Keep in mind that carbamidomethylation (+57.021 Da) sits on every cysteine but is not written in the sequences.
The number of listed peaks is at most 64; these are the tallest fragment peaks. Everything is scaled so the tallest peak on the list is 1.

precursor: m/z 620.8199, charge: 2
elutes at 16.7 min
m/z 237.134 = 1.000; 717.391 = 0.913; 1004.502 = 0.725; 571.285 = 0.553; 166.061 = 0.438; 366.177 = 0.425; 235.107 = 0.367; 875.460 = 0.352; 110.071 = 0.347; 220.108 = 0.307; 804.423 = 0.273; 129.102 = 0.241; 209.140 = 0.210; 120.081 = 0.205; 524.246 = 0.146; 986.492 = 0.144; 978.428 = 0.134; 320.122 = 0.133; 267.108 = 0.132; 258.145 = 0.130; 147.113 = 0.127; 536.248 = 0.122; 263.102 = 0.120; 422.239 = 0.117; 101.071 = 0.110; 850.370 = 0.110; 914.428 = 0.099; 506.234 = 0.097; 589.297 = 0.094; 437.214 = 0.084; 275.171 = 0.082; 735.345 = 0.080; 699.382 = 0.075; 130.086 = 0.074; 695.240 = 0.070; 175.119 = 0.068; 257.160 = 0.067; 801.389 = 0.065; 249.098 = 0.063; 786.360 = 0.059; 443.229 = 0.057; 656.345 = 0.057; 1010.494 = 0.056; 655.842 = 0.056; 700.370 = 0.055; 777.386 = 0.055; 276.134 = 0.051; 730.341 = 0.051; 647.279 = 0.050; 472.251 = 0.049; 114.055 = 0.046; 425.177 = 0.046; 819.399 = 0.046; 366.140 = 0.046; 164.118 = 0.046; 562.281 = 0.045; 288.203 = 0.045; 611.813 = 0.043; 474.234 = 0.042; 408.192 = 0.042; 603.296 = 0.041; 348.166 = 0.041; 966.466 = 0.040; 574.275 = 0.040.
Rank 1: VHEASPPTFQK [0.99]
Mods: none | Formula: C56H85N15O17 | Monoisotopic mass: 1239.6248 Da | Precursor mass error: +0.4 ppm | Matched intensity: 71% | Cleavages seen: 8 of 10 | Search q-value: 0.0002 | Organism: Homo sapiens | Observed mass: 1239.625 Da
Assigned peaks: 147.113 y(1); 275.171 y(2); 422.239 y(3); 717.391 y(6); 804.423 y(7); 875.460 y(8); 1004.502 y(9); 571.285 y(10)²⁺; 237.134 b(2); 366.177 b(3); 437.214 b(4); 524.246 b(5); 819.399 b(8); 966.466 b(9); 129.102 y(1)-H2O; 130.086 y(1)-NH3; 257.160 y(2)-H2O; 258.145 y(2)-NH3; 699.382 y(6)-H2O; 700.370 y(6)-NH3; 986.492 y(9)-H2O; 562.281 y(10)-H2O²⁺; 348.166 b(3)-H2O; 506.234 b(5)-H2O; 801.389 b(8)-H2O; 209.140 a(2); 611.813 parent-H2O²⁺; 249.098 int(HE-H2O); 267.108 int(HE); 276.134 int(FQ); 425.177 int(HEAS); 443.229 int(PPTF); 474.234 int(PTFQ); 101.071 imm. Q; 110.071 imm. H; 120.081 imm. F

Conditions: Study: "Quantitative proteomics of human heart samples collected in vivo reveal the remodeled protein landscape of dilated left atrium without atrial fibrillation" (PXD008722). Organism: Homo sapiens. Recorded for this sample: material: right atrium biopsy; clinical group: mitral valve regurgitation; fraction: 1. Digestion of the proteins employed trypsin. Acquisition details: instrument Q Exactive, fragmentation HCD.